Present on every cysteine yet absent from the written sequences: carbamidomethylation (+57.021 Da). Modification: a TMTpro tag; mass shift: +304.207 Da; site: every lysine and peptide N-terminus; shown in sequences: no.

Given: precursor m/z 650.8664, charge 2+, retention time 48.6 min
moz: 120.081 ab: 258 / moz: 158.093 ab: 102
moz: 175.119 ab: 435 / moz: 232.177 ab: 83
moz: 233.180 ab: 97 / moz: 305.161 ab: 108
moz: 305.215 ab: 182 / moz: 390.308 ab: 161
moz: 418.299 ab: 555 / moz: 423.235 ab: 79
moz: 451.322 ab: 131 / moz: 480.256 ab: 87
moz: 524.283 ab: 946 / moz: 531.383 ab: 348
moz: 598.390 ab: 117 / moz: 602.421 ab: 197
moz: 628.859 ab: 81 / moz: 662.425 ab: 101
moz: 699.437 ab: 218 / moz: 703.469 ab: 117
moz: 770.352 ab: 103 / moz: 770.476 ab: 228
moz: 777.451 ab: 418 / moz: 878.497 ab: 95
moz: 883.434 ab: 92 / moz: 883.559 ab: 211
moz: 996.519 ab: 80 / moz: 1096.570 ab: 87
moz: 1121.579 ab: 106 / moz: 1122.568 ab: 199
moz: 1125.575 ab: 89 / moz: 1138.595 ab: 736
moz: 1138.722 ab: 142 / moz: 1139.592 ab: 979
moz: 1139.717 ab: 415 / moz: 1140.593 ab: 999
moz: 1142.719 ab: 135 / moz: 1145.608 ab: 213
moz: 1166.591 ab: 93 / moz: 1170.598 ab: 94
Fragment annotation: 120.081 imm. F, 158.093 y1-17, 175.119 y1, 305.161 y2-17, 305.215 cleaved tag, 390.308 a1, 418.299 b1, 423.235 y3, 524.283 y4, 531.383 b2, 662.425 b3, 770.352 y6, 777.451 b4, 878.497 b5, 883.434 y7
Assignment: LLMDTTFR (99%)
Formula: C52[13C]7H98N12[15N]2O16S
Mass error: +0.1 ppm
Explained intensity: 40%
Backbone bonds with an ion: 6 of 7
Cleavage: one end was not made by the enzyme

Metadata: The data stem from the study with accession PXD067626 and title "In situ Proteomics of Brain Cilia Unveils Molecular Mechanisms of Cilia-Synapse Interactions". The analysed material came from Mus musculus. Proteolysis: trypsin. The experiment used HCD for fragmentation.